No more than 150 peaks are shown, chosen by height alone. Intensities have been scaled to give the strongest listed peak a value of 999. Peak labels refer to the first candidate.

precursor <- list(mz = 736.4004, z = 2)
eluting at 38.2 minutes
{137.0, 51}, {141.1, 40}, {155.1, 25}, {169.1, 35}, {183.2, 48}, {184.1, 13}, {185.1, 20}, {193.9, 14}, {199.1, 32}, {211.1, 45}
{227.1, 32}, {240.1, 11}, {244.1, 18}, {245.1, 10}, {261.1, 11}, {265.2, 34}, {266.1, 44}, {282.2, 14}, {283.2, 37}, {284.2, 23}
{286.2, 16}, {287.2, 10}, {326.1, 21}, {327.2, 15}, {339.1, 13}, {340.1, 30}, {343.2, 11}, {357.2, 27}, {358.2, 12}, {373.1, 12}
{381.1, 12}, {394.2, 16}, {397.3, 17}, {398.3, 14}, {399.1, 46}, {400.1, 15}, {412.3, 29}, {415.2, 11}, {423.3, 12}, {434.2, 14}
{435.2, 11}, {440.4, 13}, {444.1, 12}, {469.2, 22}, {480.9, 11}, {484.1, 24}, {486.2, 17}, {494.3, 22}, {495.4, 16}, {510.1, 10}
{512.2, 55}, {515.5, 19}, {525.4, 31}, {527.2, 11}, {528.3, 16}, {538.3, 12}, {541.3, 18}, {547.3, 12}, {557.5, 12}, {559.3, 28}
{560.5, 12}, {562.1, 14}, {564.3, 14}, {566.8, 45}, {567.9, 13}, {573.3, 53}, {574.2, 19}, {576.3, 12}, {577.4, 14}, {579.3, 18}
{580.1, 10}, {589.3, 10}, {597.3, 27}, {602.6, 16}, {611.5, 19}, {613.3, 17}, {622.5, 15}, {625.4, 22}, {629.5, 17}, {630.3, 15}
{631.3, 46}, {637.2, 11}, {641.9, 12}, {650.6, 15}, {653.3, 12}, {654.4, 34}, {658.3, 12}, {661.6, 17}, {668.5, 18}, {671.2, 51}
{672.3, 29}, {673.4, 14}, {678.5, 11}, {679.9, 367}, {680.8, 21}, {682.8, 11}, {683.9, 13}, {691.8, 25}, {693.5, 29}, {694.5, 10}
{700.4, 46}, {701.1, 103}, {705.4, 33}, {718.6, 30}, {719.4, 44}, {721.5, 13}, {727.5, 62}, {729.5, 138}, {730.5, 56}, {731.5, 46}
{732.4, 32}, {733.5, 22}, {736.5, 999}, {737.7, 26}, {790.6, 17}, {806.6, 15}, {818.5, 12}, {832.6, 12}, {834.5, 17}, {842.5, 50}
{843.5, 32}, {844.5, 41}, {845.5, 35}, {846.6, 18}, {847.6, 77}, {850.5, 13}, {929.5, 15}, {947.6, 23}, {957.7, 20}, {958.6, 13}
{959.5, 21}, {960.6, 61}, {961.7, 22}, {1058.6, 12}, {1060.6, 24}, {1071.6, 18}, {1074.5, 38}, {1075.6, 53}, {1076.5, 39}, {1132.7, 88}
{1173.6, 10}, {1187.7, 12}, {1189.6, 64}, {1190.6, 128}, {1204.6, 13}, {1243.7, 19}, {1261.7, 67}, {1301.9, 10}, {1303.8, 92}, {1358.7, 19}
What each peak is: 155.1 (y1), 283.2 (y2), 412.3 (y3), 525.4 (y4), 654.4 (y5), 847.6 (y7), 960.6 (y8), 1075.6 (y9), 1132.7 (y10), 566.8 (y10++), 1261.7 (y11), 631.3 (y11++), 1358.7 (y12), 679.9 (y12++), 211.1 (b2), 340.1 (b3), 397.3 (b4), 512.2 (b5), 625.4 (b6), 818.5 (b8), 947.6 (b9), 1060.6 (b10), 1189.6 (b11), 265.2 (y2-H2O), 266.1 (y2-NH3), 394.2 (y3-H2O), 1058.6 (y9-NH3), 1243.7 (y11-H2O), 494.3 (b5-H2O), 929.5 (b9-H2O), 183.2 (a2), 727.5 (precursor-H2O++), 961.7 (y8 isotope), 1076.5 (y9 isotope)
Ranking:
#1 LPEGDLGK(+8)EIEQK(+8) (firm)
Elemental formula: C51[13C]12H106N12[15N]4O23
Error: -2.6 ppm
Share of listed intensity explained: 30%
Bond coverage: 11 of 12
Residues whose order the peaks leave open: G7-K8

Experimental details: Material from Homo sapiens was analysed. SILAC-labelled HEK293 Flp-In T-REx cells, siRNA knockdown for 72 h, equal lysate amounts mixed, urea lysis, reduction/alkylation, tryptic in-solution digestion; Vanquish Neo UHPLC coupled to Orbitrap Ascend Tribrid. The sample: strain: HEK293 Flp-In T-REx; material: whole cell lysate; medium: SILAC DMEM high glucose with 10% dialyzed FBS; time: 72 h after siRNA transfection; silac mix: TRABD siRNA versus non-targeting siRNA. Cleavage enzyme: trypsin. Instrument used: Orbitrap Ascend. Fragmentation used: HCD. Fragment m/z values are accurate only to about 0.5.